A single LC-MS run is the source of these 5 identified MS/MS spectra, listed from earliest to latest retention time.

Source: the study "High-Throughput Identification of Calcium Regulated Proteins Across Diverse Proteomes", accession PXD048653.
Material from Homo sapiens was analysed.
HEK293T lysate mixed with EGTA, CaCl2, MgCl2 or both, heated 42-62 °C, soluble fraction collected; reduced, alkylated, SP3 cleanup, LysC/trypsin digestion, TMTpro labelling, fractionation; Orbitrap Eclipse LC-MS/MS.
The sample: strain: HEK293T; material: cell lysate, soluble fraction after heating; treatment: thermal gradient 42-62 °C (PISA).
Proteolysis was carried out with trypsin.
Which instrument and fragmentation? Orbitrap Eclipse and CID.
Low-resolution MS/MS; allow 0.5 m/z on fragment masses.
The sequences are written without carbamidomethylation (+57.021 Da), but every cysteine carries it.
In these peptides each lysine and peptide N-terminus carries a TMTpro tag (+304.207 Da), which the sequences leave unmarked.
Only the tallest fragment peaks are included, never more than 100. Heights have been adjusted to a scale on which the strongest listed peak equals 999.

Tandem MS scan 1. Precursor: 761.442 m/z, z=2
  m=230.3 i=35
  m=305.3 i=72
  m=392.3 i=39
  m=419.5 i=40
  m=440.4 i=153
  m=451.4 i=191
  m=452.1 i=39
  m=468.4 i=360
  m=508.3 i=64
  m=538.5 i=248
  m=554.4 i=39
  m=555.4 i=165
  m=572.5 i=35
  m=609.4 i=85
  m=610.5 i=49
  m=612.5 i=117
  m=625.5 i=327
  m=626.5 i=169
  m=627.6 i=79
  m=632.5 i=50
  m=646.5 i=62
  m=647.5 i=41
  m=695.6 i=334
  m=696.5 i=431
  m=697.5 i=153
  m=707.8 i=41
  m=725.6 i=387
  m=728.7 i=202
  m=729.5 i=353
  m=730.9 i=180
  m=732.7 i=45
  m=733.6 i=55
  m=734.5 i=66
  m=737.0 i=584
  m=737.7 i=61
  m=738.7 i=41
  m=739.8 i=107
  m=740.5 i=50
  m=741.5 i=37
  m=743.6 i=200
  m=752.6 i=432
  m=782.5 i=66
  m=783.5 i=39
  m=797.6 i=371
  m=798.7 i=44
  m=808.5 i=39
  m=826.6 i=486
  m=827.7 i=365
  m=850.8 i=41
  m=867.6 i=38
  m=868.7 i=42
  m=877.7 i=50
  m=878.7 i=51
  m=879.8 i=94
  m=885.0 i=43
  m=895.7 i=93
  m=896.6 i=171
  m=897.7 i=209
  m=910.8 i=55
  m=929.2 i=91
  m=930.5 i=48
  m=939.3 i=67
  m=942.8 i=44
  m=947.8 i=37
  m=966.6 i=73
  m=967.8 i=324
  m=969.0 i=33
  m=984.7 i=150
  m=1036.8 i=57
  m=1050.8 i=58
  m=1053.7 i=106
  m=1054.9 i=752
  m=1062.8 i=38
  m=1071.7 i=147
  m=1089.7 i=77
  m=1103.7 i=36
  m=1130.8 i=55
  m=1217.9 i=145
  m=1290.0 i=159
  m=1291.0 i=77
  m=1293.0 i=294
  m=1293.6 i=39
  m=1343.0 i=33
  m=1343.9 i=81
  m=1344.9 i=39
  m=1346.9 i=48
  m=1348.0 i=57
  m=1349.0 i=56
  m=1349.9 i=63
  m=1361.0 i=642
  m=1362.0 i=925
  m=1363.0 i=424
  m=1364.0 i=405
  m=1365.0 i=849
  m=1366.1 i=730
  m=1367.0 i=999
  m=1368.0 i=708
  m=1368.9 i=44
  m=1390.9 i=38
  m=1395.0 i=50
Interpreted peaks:
ion	m/z
y1 +K	451.4
y2 +S	538.5
y3 +S	625.5
y4 +A	696.5
y5 +T	797.6
y6 +L	910.8
y7 +G	967.8
y8 +S	1054.9
b1 +Y	468.4
b2 +S	555.4
b3 +G	612.5
b4 +L	725.6
b5 +T	826.6
b6 +A	897.7
b7 +S	984.7
b8 +S	1071.7
y8-H2O	1036.8
b5-H2O	808.5
b6-H2O	879.8
b7-H2O	966.6
b8-H2O	1053.7
a1	440.4
p-H2O++	752.6
y3 isotope	626.5
y4 isotope	697.5
Candidate: YSGLTASSK
Estimated probability: 99%
Lower-ranked matches: none
Matched intensity: 34%
Bonds covered: 8 of 8
Species: Homo sapiens
Neutral mass: 1520.869 Da
Order not fixed by the main ion series: none

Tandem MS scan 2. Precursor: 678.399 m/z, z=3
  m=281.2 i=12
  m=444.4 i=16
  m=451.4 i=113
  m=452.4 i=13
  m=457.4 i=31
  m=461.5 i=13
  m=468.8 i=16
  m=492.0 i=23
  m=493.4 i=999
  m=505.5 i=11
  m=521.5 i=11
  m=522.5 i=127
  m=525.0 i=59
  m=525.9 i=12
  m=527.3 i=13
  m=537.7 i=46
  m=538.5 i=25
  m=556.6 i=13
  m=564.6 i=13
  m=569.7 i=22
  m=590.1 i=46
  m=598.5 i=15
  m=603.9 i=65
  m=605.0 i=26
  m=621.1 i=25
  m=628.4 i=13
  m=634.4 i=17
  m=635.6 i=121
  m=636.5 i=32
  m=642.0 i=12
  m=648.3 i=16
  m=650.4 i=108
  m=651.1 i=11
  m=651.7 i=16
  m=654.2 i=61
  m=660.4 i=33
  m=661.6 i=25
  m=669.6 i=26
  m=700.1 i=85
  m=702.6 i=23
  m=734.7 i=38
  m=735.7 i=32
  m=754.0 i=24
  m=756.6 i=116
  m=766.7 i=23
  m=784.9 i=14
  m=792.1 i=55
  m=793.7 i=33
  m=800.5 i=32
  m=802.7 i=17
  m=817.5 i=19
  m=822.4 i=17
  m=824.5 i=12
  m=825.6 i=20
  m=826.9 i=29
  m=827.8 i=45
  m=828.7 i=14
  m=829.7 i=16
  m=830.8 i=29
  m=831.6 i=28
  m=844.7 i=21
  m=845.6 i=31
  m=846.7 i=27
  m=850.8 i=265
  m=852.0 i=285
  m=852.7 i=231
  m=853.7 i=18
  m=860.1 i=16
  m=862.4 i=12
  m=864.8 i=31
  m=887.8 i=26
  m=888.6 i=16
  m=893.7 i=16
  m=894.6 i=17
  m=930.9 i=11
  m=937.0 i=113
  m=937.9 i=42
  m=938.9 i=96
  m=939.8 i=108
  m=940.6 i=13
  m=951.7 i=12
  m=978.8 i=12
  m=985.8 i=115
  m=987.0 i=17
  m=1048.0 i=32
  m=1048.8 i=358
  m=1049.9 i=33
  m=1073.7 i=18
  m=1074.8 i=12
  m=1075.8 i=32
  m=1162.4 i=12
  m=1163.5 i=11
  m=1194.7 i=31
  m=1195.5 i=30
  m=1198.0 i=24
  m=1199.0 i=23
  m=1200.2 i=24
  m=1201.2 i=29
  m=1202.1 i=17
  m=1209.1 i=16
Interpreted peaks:
ion	m/z
y1 +K	451.4
y2 +A	522.5
y3 +L	635.6
y4 +V	734.7
y7 +PGC	1048.8
y7++	525.0
b7	985.8
b7++	493.4
b10++ +PGC	650.4
b11++ +V	700.1
b12++ +L	756.6
b13++ +A	792.1
b4-NH3	669.6
y1 isotope	452.4
y3 isotope	636.5
b7 isotope	987.0
y7 isotope	1049.9
Candidate: RPGAALDPGCVLAK
Estimated probability: 99%
Lower-ranked matches: none
Matched intensity: 46%
Bonds covered: 5 of 13
Species: Homo sapiens
Neutral mass: 2032.175 Da
Order not fixed by the main ion series: R1-D7, P8-C10

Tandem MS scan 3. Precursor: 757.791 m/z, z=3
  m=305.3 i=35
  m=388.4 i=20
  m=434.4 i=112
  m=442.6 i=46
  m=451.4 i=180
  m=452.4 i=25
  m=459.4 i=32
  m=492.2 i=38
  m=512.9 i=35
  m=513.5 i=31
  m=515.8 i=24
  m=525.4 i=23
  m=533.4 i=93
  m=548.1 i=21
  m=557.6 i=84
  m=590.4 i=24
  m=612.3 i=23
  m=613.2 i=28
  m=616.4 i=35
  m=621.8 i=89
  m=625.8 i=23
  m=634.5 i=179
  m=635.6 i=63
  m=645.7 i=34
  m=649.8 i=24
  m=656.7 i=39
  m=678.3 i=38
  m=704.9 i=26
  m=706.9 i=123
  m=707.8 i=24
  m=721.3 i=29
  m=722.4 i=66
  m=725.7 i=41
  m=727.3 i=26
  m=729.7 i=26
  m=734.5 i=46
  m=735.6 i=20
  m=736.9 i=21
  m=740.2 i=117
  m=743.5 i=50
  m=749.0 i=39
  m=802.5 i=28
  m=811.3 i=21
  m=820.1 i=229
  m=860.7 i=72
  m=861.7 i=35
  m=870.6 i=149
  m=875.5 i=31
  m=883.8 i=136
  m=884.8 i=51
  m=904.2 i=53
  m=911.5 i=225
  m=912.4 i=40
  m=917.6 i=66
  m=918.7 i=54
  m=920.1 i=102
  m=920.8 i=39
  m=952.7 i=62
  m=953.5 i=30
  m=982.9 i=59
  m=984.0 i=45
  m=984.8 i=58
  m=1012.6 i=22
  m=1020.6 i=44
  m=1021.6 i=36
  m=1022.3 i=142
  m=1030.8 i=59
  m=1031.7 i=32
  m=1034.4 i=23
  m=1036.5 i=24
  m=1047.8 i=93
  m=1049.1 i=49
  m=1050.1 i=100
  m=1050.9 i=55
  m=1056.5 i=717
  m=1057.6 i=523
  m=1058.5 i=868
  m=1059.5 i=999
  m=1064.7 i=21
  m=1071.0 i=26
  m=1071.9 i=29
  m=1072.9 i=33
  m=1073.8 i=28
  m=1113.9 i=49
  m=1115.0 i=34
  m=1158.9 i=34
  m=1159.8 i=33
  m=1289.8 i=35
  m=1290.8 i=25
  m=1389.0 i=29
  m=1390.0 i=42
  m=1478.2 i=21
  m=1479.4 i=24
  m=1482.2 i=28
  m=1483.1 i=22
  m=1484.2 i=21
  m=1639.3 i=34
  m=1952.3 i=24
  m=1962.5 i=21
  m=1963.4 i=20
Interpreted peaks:
ion	m/z
y1 +K	451.4
y2 +K	883.8
y3 +V	982.9
y4 +M	1113.9
y4++	557.6
y5++ +Q	621.8
y6++ +L	678.3
y7++ +G	706.9
b1 +E	434.4
b2 +V	533.4
b3 +T	634.5
b5 +PE	860.7
b6 +G	917.6
b6++	459.4
b7 +L	1030.8
b8 +Q	1158.9
b9 +M	1289.8
b10 +V	1389.0
y1 isotope	452.4
b3 isotope	635.6
b5 isotope	861.7
y2 isotope	884.8
y3 isotope	984.0
b7 isotope	1031.7
y4 isotope	1115.0
b9 isotope	1290.8
Candidate: EVTPEGLQMVKK
Estimated probability: 99%
Lower-ranked matches: none
Matched intensity: 22%
Bonds covered: 10 of 11
Species: Homo sapiens
Neutral mass: 2270.351 Da
Order not fixed by the main ion series: P4-E5

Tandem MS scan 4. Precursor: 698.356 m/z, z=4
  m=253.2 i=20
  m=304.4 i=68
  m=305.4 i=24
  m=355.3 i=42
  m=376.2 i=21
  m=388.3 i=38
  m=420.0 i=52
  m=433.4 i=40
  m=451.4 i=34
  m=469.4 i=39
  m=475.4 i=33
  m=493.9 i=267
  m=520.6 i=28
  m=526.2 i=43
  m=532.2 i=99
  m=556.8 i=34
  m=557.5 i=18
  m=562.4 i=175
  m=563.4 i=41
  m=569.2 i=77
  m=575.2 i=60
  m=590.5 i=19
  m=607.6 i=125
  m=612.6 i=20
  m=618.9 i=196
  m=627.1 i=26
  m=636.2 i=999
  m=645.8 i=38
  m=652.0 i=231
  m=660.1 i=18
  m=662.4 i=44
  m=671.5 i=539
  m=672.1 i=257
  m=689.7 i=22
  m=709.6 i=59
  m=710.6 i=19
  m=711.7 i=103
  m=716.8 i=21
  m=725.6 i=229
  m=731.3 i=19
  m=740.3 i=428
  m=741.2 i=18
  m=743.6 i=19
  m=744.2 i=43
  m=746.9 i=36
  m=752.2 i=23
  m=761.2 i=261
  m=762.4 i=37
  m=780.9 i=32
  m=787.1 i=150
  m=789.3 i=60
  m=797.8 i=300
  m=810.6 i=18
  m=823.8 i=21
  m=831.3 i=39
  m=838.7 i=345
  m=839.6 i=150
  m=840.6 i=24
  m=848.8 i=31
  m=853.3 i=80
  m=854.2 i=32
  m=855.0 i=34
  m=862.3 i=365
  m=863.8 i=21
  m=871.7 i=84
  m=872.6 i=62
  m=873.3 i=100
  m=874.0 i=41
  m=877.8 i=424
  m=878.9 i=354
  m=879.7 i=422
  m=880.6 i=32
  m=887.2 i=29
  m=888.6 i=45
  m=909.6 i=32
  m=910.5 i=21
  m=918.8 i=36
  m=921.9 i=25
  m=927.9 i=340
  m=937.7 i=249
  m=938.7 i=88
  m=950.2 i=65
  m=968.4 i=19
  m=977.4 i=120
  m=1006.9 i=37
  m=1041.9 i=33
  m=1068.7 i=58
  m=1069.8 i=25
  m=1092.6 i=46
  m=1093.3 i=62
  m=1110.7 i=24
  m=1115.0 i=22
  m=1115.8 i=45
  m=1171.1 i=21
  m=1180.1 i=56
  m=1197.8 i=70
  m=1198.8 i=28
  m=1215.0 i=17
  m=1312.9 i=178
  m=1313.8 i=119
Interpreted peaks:
ion	m/z
y1 +K	451.4
y2 +R	607.6
y9++	636.2
y10++ +A	671.5
y11++ +H	740.3
y11+++	493.9
y12++ +D	797.8
y12+++	532.2
y13++ +E	862.3
y14++ +M	927.9
y14+++	618.9
y15++ +V	977.4
y15+++	652.0
y16++ +E	1041.9
y18+++ +EF	787.1
b1 +Q	433.4
b2 +E	562.4
b3 +F	709.6
b4 +E	838.7
b5 +V	937.7
b6 +M	1068.7
b7 +E	1197.8
b8 +D	1312.9
b9++ +H	725.6
b10++ +A	761.2
b14++	950.2
b15++ +L	1006.9
b2 isotope	563.4
b3 isotope	710.6
b4 isotope	839.6
b5 isotope	938.7
b6 isotope	1069.8
b7 isotope	1198.8
b8 isotope	1313.8
Candidate: QEFEVMEDHAGTYGLGDRK
Estimated probability: 99%
Lower-ranked matches: none
Matched intensity: 63%
Bonds covered: 14 of 18
Species: Homo sapiens
Neutral mass: 2789.395 Da
Order not fixed by the main ion series: G11-G14, G16-D17

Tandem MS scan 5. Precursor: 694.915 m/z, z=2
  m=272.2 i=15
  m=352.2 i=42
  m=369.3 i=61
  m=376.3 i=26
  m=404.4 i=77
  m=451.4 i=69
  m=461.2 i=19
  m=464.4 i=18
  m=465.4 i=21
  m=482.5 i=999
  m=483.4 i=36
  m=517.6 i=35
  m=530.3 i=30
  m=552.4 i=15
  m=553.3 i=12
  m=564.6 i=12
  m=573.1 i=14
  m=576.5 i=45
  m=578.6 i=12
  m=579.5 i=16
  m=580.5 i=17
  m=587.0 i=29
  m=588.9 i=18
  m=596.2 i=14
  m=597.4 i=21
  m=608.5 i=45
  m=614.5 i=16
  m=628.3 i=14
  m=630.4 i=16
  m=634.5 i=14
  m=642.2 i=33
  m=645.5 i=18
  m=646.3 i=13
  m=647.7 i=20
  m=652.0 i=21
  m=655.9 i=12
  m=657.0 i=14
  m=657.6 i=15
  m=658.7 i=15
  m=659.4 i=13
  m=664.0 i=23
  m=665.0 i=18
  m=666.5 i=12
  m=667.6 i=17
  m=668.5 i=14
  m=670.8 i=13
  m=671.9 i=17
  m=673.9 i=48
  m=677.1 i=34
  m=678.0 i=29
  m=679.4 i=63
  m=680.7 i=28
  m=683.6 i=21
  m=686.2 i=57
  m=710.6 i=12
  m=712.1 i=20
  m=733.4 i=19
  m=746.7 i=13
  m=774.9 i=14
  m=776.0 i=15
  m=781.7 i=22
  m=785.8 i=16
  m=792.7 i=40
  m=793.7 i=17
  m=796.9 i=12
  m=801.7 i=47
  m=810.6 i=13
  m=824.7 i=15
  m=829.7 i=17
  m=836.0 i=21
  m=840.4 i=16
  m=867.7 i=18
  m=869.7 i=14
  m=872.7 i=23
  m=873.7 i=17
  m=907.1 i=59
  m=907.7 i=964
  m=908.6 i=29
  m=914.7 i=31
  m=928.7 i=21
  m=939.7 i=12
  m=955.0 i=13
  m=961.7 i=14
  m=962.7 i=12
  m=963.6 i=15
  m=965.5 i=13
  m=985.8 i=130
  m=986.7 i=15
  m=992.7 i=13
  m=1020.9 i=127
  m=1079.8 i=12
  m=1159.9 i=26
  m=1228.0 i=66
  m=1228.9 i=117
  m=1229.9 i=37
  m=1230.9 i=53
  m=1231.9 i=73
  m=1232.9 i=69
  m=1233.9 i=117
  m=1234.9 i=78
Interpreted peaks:
ion	m/z
y3 +PPR	369.3
y4 +L	482.5
y5 +D	597.4
y7 +AL	781.7
y8 +F	928.7
y9 +G	985.8
b1 +V	404.4
b3 +GF	608.5
b4 +A	679.4
b5 +L	792.7
b6 +D	907.7
b7 +L	1020.9
y3-NH3	352.2
a1	376.3
p-H2O++	686.2
y4 isotope	483.4
b5 isotope	793.7
b6 isotope	908.6
y9 isotope	986.7
Candidate: VGFALDLPPR
Estimated probability: 99%
Lower-ranked matches: none
Matched intensity: 57%
Bonds covered: 7 of 9
Species: Homo sapiens
Neutral mass: 1387.815 Da
Order not fixed by the main ion series: P8-R10